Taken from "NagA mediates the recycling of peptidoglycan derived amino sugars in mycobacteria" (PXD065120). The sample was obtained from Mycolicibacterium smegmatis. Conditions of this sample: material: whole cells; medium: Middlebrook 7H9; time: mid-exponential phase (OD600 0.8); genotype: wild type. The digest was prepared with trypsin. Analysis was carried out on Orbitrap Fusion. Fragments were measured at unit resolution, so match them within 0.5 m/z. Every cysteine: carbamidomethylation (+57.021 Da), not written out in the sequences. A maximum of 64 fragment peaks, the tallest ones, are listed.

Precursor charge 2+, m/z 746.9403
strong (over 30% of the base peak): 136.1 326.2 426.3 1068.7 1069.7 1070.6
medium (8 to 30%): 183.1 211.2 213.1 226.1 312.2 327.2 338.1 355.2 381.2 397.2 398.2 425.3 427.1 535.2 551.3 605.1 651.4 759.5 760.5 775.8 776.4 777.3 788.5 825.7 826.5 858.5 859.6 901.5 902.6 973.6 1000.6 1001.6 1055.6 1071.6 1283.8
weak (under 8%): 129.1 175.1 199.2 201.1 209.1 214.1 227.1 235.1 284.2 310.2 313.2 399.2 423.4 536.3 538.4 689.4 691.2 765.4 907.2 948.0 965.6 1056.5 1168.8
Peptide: LPDVPIVALVETAR
How sure: 0.90
Modifications: none | Elemental formula: C68H117N17O20 | Calculated mass: 1491.8661 Da | Precursor error: -0.0 ppm | Bond coverage: 6 of 13 | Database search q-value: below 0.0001 | Organism: Mycolicibacterium smegmatis
Ion assignments: 175.1 y1 | 183.1 a2 | 211.2 b2 | 326.2 b3 | 397.2 a4 | 425.3 b4 | 535.2 y10++ | 759.5 y7 | 858.5 y8 | 1068.7 y10